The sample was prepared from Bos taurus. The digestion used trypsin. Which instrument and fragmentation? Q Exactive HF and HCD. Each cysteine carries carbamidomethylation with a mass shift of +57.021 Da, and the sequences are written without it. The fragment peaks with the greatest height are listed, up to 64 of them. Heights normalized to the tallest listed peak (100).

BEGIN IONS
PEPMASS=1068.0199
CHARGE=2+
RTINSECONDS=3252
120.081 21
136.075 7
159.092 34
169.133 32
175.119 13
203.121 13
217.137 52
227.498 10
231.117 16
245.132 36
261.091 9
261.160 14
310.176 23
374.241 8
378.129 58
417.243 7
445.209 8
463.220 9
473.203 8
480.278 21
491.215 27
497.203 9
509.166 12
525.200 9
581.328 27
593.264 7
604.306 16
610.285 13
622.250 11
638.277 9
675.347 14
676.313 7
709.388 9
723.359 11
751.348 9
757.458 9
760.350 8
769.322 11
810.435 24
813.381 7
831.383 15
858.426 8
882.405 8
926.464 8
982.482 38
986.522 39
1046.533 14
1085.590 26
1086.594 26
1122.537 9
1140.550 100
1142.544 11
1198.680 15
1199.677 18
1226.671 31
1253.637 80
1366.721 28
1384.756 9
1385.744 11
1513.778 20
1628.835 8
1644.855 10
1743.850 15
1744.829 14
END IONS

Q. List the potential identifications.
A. LMFN[Deamidated]DFLLASGDTQTGIYK
Reliability: 0.98
Close rivals: none found

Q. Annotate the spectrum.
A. y2 = 310.176, y4 = 480.278, y5 = 581.328, y6 = 709.388, y7 = 810.435, y9 = 982.482, y11 = 1140.550, y12 = 1253.637, y13 = 1366.721, y14 = 1513.778, y16 = 1743.850, b2 = 245.132, b5 = 622.250, b6 = 769.322, b7 = 882.405, y11-H2O = 1122.537, y13-NH3++ = 675.347, a2 = 217.137, internal FL = 261.160, internal FLL = 374.241, internal FN[Deamidated]D = 378.129, internal N[Deamidated]DFL = 491.215, internal MFN[Deamidated]D = 509.166, internal FN[Deamidated]DF = 525.200, imm(F) = 120.081, imm(Y) = 136.075

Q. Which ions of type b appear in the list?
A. b2, b5, b6 and b7.